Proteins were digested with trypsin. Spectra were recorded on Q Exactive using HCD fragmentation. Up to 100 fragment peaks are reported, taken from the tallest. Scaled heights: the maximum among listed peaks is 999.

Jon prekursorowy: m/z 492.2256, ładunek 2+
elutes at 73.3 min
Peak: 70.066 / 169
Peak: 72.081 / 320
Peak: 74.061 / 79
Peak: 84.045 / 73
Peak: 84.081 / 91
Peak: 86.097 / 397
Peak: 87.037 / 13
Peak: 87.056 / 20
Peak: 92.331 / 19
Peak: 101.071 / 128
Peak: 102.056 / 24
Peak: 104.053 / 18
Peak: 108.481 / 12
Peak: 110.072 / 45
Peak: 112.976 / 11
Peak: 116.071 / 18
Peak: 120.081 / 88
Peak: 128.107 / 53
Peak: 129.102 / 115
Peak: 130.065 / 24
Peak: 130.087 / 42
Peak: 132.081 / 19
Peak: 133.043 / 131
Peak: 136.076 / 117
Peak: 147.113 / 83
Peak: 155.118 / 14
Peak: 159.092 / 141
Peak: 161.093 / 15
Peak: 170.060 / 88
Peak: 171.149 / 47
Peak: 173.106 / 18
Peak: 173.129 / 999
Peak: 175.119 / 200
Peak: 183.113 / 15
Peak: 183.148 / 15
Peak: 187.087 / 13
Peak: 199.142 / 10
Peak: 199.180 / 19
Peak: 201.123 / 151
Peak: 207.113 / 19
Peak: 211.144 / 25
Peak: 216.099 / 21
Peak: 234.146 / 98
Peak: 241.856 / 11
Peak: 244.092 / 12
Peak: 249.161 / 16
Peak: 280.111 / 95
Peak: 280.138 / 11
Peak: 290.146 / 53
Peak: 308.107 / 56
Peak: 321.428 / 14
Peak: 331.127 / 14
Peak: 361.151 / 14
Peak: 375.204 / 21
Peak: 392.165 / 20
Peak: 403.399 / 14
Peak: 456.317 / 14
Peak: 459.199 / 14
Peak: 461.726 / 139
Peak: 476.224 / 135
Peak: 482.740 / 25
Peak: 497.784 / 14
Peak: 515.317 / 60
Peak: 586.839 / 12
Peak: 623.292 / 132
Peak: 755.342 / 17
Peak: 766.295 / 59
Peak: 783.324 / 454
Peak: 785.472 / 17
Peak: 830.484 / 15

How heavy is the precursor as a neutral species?
A neutral mass of 982.437 Da follows from (m/z − 1.00728) × 2.

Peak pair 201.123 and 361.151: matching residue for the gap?
With a residue mass of 160.031, cysteine (C) with carbamidomethylation matches the gap of 160.028.

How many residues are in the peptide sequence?
7 residues in total.

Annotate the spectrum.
{"173.129": "a2", "783.324": "y5", "72.081": "imm(V)", "175.119": "y1", "201.123": "b2", "159.092": "imm(W)", "476.224": "y3", "623.292": "y4", "133.043": "imm(C(cam))", "280.111": "internal C[Carbamidomethyl]F-CO", "120.081": "imm(F)", "74.061": "a1", "766.295": "y5-NH3", "308.107": "internal C[Carbamidomethyl]F", "290.146": "y2", "392.165": "y5^2", "183.113": "b2-H2O", "361.151": "b3", "459.199": "y3-NH3"}

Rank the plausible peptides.
  TVC[Carbamidomethyl]FWDR: confident

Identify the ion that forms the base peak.
m/z 173.129 is due to a2, that is, the first 2 residues (TV), charge 1+, minus CO.

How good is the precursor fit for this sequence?
The error is +3.6 ppm, given a calculated m/z of 492.2238.

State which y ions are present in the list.
y1, y2, y3, y4 and y5.